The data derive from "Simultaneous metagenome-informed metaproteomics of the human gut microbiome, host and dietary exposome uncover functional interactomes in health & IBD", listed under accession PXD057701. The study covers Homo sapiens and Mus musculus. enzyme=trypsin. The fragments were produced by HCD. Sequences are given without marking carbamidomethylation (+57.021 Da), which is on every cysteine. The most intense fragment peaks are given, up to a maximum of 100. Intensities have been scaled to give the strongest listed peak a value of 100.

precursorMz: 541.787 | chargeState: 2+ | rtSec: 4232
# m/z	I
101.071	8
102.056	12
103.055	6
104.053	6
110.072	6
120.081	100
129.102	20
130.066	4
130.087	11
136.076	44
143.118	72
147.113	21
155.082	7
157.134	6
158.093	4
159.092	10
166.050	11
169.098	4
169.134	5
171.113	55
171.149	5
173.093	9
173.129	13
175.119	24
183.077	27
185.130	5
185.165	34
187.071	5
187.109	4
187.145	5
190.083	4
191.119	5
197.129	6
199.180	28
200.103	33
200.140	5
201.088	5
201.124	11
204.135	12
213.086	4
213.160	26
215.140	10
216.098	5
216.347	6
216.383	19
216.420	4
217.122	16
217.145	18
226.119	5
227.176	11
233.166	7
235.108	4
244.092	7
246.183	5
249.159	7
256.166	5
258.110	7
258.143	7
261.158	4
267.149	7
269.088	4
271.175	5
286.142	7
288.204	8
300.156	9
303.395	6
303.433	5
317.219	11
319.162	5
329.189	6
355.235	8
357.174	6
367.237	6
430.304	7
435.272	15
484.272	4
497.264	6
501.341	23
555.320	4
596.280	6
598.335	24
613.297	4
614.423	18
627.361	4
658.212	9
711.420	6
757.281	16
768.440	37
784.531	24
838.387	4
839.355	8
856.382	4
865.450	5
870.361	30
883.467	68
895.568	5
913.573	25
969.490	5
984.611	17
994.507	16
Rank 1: AQDGLYFLR
Assignment confidence: 0.99
Formula: C50H75N13O14
Theoretical neutral mass: 1081.5556 Da
Intensity explained: 33%
Bond coverage: 7 of 8
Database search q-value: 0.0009
Neutral mass: 1081.559 Da
Order taken from the database: A1-Q2
Assignments:
101.071  imm Q
120.081  imm F
136.076  imm Y
158.093  y1-NH3
175.119  y1
183.077  b2-NH3
200.103  b2
271.175  y2-NH3
286.142  int. DGL
288.204  y2
435.272  y3
497.264  y8-H2O^2+
598.335  y4
711.420  y5
768.440  y6
865.450  y7-H2O
883.467  y7
994.507  y8-NH3